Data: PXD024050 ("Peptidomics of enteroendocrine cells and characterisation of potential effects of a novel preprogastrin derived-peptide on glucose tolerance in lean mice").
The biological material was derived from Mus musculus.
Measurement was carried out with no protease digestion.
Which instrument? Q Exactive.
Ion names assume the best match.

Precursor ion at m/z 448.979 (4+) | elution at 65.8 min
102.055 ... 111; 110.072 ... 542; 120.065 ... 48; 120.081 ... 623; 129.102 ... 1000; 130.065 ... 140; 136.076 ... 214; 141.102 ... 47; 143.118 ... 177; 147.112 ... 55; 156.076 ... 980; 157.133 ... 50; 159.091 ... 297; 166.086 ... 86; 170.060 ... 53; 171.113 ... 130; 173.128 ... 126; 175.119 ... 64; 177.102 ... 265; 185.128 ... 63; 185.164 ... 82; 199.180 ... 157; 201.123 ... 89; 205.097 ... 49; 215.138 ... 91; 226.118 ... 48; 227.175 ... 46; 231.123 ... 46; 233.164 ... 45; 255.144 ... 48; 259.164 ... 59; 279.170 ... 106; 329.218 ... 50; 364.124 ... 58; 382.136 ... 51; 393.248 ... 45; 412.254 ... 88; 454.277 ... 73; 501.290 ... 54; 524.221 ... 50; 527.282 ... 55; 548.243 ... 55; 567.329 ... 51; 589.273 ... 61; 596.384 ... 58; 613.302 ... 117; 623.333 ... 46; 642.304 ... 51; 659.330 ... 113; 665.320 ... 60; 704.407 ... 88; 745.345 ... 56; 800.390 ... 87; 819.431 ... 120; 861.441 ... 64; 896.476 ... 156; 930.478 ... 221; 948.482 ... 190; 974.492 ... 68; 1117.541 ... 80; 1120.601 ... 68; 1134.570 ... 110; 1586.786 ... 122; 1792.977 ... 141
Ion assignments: y1+ +H = 156.076 | y4+ +AVK = 454.277 | y6+ +HL = 704.407 | y7+ +D = 819.431 | y8+ +E = 948.482 | y9+ +W = 1134.570 | b3+ +KSL = 329.218 | b6+ +TND = 659.330 | y8-H2O+ = 930.478 | y9-NH3+ = 1117.541 | b4-H2O+ = 412.254 | b5-NH3+ = 527.282 | b6-NH3+ = 642.304 | EDH-H2O internal = 364.124 | EDH internal = 382.136 | imm. E = 102.055 | imm. H = 110.072 | imm. W = 159.091
Best candidate: KSLTNDWEDHLAVKH
Confidence: 98%
PTMs: none
Theoretical neutral mass: 1791.8904 Da
Cleavages seen: 7 of 14
From protein: Heat shock protein HSP 90-beta (Hsp90ab1, P11499)
Location: 306-320
Protein's organism: Mus musculus